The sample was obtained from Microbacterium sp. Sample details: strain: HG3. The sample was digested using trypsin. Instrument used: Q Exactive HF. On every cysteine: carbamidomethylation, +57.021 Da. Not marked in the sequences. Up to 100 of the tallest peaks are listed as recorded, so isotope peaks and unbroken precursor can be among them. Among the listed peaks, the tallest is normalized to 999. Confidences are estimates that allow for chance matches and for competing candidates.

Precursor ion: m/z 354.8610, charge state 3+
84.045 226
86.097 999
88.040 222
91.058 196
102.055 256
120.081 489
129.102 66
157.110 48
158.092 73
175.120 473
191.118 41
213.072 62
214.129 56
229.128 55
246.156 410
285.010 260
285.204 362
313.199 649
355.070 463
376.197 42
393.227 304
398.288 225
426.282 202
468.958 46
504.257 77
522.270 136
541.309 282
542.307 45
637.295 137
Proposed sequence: RGVLDEFAR, probability 99%
Modifications: none
Chemical formula: C46H75N15O14
Share of listed intensity explained: 84%
Measured neutral mass: 1061.561 Da
Order taken from the database: R1-G2
Peaks accounted for:
84.05 imm E-H2O
86.10 imm L/I
88.04 imm D
102.06 imm E
120.08 imm F
157.11 y1-H2O
158.09 y1-NH3
175.12 y1
214.13 b2
229.13 y2-NH3
246.16 y2
285.20 a3
313.20 b3
376.20 y3-NH3
393.23 y3
398.29 a4
426.28 b4
504.26 y4-H2O
522.27 y4
541.31 b5
542.31 b5 13C
637.30 y5